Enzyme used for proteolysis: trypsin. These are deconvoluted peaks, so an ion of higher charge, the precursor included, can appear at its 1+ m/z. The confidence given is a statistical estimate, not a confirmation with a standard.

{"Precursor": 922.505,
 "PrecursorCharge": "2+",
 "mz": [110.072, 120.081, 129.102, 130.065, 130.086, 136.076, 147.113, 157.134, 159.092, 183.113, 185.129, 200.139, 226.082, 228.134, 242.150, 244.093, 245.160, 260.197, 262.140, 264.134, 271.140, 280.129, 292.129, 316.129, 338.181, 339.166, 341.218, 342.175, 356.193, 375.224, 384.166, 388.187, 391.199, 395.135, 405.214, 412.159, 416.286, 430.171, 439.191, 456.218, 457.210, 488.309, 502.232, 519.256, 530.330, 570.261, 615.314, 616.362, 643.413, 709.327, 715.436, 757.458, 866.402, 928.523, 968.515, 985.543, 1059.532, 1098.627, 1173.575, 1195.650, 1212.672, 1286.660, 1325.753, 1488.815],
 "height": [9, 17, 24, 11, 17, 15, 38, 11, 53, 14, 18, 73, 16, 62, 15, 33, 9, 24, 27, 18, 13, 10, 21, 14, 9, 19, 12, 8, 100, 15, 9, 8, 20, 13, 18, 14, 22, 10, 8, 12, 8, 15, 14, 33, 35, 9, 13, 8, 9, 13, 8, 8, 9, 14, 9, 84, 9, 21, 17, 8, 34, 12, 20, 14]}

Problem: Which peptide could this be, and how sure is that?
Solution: NLQYLNIGGNNINGVIK, 99%

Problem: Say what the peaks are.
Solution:
ion	m/z
b3	356.193
y10	985.543
a2	200.139
b2	228.134
y1	147.113
y5	530.330
y12	1212.672
b4	519.256
y2	260.197
y1-H2O	129.102
y4	416.286
int(QY)	292.129
y11	1098.627
y13	1325.753
int(YLN)	391.199
b3-NH3	339.166
int(QY-CO)	264.134
int(LQY)	405.214
y1-NH3	130.086
int(LQ)	242.150
immonium Y	136.076
y14	1488.815
b4-NH3	502.232
y9	928.523
b5-NH3	615.314
int(NGV)	271.140
int(NNIN)	456.218
int(LNI)	341.218
b3-H2O	338.181
y10-NH3	968.515
y6	643.413
y7	757.458
int(NNI)	342.175
y12-NH3	1195.650

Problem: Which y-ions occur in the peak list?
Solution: y1, y2, y4, y5, y6, y7, y9, y10, y11, y12, y13 and y14.

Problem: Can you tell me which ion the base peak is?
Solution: You are looking at b3 at m/z 356.193, which corresponds to the first 3 residues (NLQ), charge 1+.

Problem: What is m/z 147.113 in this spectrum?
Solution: The ion observed at m/z 147.113 is y1. It represents the last residue (K), charge 1+.

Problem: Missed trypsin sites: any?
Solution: None.